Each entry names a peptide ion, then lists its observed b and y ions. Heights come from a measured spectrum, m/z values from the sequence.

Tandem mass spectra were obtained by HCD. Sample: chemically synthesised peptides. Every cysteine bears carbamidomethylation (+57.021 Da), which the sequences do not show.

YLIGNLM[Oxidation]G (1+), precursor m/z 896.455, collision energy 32
• 223.075[999] y2
• 277.155[879] b2
• 336.159[689] y3
• 390.239[130] b3
• 447.260[90] b4
• 450.202[80] y4
• 507.223[120] y5
• 561.303[320] b5
• 620.307[190] y6
• 674.387[270] b6

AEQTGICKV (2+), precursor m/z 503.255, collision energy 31
• 118.086[107] y1
• 201.087[866] b2
• 246.181[493] y2
• 260.152[13] y4^2
• 288.662[13] y5^2
• 329.146[213] b3
• 339.186[40] y6^2
• 403.215[53] y7^2
• 406.212[999] y3
• 430.193[93] b4
• 487.215[53] b5
• 519.296[146] y4
• 576.317[706] y5
• 600.299[53] b6
• 677.365[932] y6
• 760.329[27] b7
• 805.424[519] y7
• 934.466[53] y8

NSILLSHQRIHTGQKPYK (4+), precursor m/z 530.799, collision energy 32
• 147.113[138] y1
• 202.082[184] b2
• 310.176[34] y2
• 315.166[92] b3
• 407.229[126] y3
• 411.229[34] y7^2
• 428.250[23] b4
• 452.590[11] y11^3
• 498.276[103] y12^3
• 527.287[299] y13^3
• 535.324[23] y4
• 536.301[11] y9^2
• 564.981[482] y14^3
• 602.676[999] y15^3
• 614.352[34] y10^2
• 640.371[379] y16^3
• 663.382[69] y5
• 669.381[253] y17^3
• 678.381[69] y11^2
• 720.404[34] y6
• 746.910[103] y12^2
• 790.426[310] y13^2
• 821.452[57] y7
• 846.968[161] y14^2
• 903.510[57] y15^2
• 958.510[23] y8

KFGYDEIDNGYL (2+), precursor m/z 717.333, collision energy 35
• 132.102[999] y1
• 276.171[110] b2
• 295.165[729] y2
• 333.192[110] b3
• 496.255[130] b4
• 570.254[260] b10^2
• 611.282[490] b5
• 740.325[639] b6
• 853.409[609] b7
• 968.436[669] b8
• 1082.479[120] b9
• 1139.500[679] b10
• 1302.564[90] b11

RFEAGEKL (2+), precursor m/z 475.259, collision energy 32
• 132.102[100] y1
• 259.153[10] y5^2
• 260.197[150] y2
• 304.177[10] b2
• 433.219[130] b3
• 504.257[110] b4
• 517.298[20] y5
• 561.278[300] b5
• 690.321[999] b6
• 818.416[130] b7

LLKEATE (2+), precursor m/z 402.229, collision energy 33
• 148.060[719] y1
• 227.175[120] b2
• 249.108[330] y2
• 320.145[50] y3
• 449.188[70] y4
• 484.313[80] b4
• 555.350[120] b5
• 577.283[999] y5
• 656.398[30] b6
• 690.367[460] y6

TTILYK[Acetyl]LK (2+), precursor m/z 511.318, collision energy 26
• 147.113[50] y1
• 203.103[480] b2
• 260.197[50] y2
• 316.187[160] b3
• 410.271[100] y6^2
• 429.271[50] b4
• 430.302[130] y3
• 460.794[30] y7^2
• 593.366[699] y4
• 706.450[999] y5
• 819.534[989] y6
• 920.582[70] y7

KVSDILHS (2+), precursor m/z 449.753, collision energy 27
• 228.171[118] b2
• 243.109[731] y2
• 356.193[161] y3
• 397.232[279] b7^2
• 430.230[75] b4
• 469.277[107] y4
• 543.314[97] b5
• 584.304[97] y5
• 656.398[515] b6
• 671.336[999] y6
• 770.404[558] y7

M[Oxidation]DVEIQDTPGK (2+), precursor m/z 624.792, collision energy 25
• 147.113[30] y1
• 204.134[60] y2
• 263.070[480] b2
• 301.187[729] y3
• 362.138[819] b3
• 402.235[230] y4
• 491.181[370] b4
• 493.761[30] y9^2
• 517.262[190] y5
• 604.265[200] b5
• 645.320[500] y6
• 732.323[60] b6
• 758.404[539] y7
• 847.350[80] b7
• 887.447[999] y8
• 948.398[170] b8
• 986.515[410] y9
• 1101.542[120] y10

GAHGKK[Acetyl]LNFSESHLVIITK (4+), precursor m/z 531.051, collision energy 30
• 129.066[80] b2
• 147.113[569] y1
• 248.160[789] y2
• 266.125[410] b3
• 311.177[190] b6^2
• 323.146[70] b4
• 343.744[30] y6^2
• 361.245[320] y3
• 367.719[430] b7^2
• 412.274[270] y7^2
• 424.741[120] b8^2
• 425.243[100] y11^3
• 451.241[100] b5
• 455.790[629] y8^2
• 474.329[500] y4
• 479.241[959] b13^3
• 498.275[200] b9^2
• 516.935[799] b14^3
• 520.311[180] y9^2
• 541.791[100] b10^2
• 549.958[899] b15^3
• 563.827[639] y10^2
• 573.397[949] y5
• 587.653[330] b16^3
• 600.352[60] y15^3
• 606.312[260] b11^2
• 619.359[999] y16^3
• 621.347[110] b6
• 637.361[719] y11^2
• 649.828[420] b12^2
• 659.030[60] b18^3
• 665.046[340] y17^3
• 686.481[649] y6
• 694.383[350] y12^2
• 718.357[719] b13^2
• 734.431[150] b7
• 750.925[150] y13^2
• 774.900[220] b14^2
• 823.540[70] y7
• 824.434[380] b15^2
• 835.977[80] y14^2
• 848.474[30] b8
• 880.976[400] b16^2
• 910.572[90] y8
• 937.518[30] b17^2
• 1039.615[30] y9